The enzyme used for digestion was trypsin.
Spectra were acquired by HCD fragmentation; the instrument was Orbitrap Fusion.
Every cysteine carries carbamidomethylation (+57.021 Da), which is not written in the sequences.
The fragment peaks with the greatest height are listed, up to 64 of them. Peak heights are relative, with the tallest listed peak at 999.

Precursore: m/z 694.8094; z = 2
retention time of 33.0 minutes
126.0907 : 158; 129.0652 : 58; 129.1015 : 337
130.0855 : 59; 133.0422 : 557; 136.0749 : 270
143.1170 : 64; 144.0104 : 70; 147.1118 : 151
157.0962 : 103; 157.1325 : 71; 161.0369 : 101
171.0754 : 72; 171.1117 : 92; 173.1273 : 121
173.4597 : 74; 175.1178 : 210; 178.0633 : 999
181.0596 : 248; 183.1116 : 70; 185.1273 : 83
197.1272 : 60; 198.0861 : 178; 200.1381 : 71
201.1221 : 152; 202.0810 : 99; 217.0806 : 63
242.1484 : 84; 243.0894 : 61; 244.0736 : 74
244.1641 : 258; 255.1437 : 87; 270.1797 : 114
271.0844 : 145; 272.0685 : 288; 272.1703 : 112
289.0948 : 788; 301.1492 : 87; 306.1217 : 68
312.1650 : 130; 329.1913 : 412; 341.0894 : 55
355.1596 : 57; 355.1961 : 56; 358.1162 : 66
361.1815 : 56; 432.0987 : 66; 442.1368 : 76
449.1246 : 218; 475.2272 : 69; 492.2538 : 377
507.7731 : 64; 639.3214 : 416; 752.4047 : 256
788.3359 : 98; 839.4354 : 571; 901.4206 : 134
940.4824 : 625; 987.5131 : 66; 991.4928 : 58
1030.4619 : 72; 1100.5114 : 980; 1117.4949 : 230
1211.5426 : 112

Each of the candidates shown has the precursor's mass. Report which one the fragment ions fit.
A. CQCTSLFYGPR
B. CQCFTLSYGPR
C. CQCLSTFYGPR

The answer is A. The b and y ion matches total 11 for A, 8 for B and 9 for C.

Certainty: high
Marked peaks: 133.0422 is a1, 136.0749 is Y immonium, 173.1273 is internal SL-CO, 175.1178 is y1, 183.1116 is internal SL-H2O, 201.1221 is internal SL, 255.1437 is y2-NH3, 271.0844 is b2-H2O, 272.0685 is b2-NH3, 272.1703 is y2, 289.0948 is b2, 312.1650 is y3-NH3, 329.1913 is y3, 432.0987 is b3-NH3, 449.1246 is b3, 475.2272 is y4-NH3, 492.2538 is y4, 639.3214 is y5, 752.4047 is y6, 839.4354 is y7, 940.4824 is y8, 1100.5114 is y9, 1211.5426 is y10-NH3